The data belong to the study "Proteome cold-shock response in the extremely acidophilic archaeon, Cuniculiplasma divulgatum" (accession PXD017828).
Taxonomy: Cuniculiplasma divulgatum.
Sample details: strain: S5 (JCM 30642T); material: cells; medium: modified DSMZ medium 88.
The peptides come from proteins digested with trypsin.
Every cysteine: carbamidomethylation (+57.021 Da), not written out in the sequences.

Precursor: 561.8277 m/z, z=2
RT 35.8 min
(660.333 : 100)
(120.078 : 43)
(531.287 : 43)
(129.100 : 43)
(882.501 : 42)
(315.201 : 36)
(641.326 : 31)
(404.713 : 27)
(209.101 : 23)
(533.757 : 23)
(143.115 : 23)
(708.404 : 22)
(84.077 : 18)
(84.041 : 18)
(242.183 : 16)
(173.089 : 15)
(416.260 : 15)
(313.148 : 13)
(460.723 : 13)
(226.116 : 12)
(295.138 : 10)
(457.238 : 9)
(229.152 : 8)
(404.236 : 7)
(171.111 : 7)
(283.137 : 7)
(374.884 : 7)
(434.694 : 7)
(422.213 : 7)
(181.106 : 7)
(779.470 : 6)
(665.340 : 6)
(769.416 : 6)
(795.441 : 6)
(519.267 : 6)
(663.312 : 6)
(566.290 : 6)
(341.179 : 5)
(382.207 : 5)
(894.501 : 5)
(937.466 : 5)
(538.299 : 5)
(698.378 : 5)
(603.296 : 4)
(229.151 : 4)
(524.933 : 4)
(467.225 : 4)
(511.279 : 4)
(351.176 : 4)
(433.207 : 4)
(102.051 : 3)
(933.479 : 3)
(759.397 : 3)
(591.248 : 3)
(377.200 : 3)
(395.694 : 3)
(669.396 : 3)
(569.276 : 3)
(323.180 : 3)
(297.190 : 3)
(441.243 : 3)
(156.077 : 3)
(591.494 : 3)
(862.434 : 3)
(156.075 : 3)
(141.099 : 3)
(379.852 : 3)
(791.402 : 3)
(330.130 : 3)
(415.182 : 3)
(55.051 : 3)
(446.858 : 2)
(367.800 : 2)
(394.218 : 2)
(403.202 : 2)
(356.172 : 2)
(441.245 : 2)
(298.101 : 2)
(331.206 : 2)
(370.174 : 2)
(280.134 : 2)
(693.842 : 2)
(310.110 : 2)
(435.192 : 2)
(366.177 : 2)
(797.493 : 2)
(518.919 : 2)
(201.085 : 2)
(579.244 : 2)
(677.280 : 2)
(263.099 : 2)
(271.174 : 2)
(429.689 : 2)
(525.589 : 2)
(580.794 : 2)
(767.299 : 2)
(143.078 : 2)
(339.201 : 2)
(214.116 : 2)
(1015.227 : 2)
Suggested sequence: no reliable match
Precursor neutral mass: 1121.641 Da